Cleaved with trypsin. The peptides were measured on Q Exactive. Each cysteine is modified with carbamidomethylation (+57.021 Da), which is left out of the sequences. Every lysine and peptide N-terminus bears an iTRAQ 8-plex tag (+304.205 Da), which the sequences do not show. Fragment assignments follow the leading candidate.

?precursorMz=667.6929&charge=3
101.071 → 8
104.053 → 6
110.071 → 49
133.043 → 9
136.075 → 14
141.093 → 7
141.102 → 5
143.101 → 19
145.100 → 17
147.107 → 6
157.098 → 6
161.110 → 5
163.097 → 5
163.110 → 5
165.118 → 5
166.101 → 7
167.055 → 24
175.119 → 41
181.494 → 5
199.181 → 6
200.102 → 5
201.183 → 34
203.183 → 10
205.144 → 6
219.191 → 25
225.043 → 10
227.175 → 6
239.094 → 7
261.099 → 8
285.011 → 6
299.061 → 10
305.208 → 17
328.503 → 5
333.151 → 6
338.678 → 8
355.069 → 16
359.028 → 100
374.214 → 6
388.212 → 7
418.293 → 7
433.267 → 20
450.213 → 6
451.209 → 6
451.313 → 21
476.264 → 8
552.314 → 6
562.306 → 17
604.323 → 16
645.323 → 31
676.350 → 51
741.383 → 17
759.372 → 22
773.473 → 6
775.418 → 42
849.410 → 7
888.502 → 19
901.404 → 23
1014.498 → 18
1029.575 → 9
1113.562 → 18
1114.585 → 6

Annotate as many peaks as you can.
ion	m/z
y1	175.119
y4	476.264
y5	604.323
y6	741.383
y7	901.404
y7^2	451.209
y8	1014.498
y9	1113.562
b1	433.267
b2	562.306
b3	676.350
b4	775.418
b5	888.502
imm Q	101.071
imm M	104.053
imm H	110.071
imm C(cam)	133.043

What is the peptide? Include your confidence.
QENVLVICHQAVMR
Confidence in the match: confident
Also possible: n/a